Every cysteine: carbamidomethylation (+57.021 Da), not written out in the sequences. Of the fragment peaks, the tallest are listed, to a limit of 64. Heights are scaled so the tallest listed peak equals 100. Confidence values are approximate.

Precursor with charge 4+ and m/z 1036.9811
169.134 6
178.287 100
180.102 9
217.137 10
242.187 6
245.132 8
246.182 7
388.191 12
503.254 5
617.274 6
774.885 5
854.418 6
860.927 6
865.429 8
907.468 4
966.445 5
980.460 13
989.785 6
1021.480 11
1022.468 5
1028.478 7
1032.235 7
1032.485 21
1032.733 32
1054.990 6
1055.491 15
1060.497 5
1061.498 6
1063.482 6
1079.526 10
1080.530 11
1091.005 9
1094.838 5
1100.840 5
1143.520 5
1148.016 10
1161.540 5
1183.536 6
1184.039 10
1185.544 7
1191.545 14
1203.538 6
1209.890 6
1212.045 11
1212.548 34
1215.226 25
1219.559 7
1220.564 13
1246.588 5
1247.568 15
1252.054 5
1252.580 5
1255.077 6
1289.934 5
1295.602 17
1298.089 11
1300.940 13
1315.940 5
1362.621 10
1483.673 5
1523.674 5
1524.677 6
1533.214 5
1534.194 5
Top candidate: LM(+15.99)EIAQQQHAQQQTAGADASANNAKDDDVVDAEFE(+14.02)EVK - doubtful; else LM(+15.99)EIAQQQHAQQQTAGADASANNAKDDDVVDAE(+14.02)FEEVK - doubtful; else LM(+15.99)EIAQQQHAQQQTAGADASANNAKDDDVVDAEFEE(+14.02)VK - doubtful
The site of the modification is ambiguous.
Peak identities (first sequence):
  1032.733 precursor-NH3^4+
  1032.485 precursor-H2O^4+
  1295.602 y36^3+
  1247.568 b24^2+
  1055.491 y19^2+ iso1
  980.460 y8
  1212.045 b23^2+
  1080.530 y9 iso1
  1298.089 y25^2+
  1184.039 y22^2+ iso1
  1148.016 y21^2+
  1079.526 y9
  865.429 y7
  246.182 y2
  1054.990 y19^2+
  1524.677 b29-H2O^2+
  1203.538 b23-NH3^2+
  989.785 b28^3+
  1209.890 b34^3+
  1183.536 y22^2+
  1252.580 y35^3+
  1523.674 y13
  503.254 b4

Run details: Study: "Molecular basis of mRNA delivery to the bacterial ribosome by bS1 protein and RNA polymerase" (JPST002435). Sample source (organism): Escherichia coli. The sample: fraction: peptide SEC fraction 5. Digestion protease: trypsin. The instrument in this experiment was Orbitrap Fusion Lumos; ions were fragmented by HCD.